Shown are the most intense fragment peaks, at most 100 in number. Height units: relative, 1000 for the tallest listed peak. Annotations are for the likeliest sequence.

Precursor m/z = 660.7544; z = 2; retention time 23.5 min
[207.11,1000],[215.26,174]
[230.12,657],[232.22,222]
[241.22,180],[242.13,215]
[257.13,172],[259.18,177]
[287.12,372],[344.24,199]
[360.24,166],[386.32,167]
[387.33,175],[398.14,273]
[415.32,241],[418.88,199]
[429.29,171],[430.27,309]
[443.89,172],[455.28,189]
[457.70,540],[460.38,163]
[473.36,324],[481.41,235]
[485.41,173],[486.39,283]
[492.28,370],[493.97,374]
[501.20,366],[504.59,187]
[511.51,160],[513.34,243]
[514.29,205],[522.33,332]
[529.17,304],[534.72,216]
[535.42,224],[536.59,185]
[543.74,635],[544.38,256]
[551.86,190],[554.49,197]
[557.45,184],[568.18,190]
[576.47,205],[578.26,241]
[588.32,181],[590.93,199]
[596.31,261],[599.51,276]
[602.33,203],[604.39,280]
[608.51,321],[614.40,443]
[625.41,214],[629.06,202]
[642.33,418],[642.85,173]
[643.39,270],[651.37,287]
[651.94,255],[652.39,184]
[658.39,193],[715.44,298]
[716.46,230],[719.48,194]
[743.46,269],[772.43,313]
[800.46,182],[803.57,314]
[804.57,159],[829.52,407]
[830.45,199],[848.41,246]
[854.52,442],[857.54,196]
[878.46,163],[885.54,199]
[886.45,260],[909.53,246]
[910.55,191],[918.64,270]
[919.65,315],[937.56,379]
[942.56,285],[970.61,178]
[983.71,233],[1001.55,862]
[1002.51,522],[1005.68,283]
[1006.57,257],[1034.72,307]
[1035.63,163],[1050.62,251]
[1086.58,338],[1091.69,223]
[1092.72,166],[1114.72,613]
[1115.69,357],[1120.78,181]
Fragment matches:
y2: 207.11
y5: 604.39
y6: 719.48
y7: 848.41
y9: 1034.72
y10: 1091.69
b3: 230.12
b4: 287.12
b5: 344.24
b6: 473.36
b7: 602.33
b9: 854.52
b10: 1001.55
b11: 1114.72
b6-H2O: 455.28
a4: 259.18
parent-H2O++: 651.94
b10 13C: 1002.51
y9 13C: 1035.63
y10 13C: 1092.72
b11 13C: 1115.69
Assignment: DGGGGEEDHM(ox)ITS
ID confidence: 98%
PTMs: oxidation on M10
Error: +0.5 ppm
Explained intensity: 28%
Bonds covered: 9 of 12
Protein: Serine/threonine protein phosphatase 2A 57 kDa regulatory subunit B' beta isoform (B'BETA, O04376)
Location: 487-499

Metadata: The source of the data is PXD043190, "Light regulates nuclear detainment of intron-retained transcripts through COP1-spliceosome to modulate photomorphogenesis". The specimen is from Arabidopsis thaliana. Experimental condition: genotype: DCS4 overexpression (Flag tag); treatment: immunoprecipitation bait DCS4 (Flag tag). Protein cleavage by trypsin. Fragmentation by HCD; spectra measured on Orbitrap Fusion. Fragment m/z values are accurate only to about 0.5.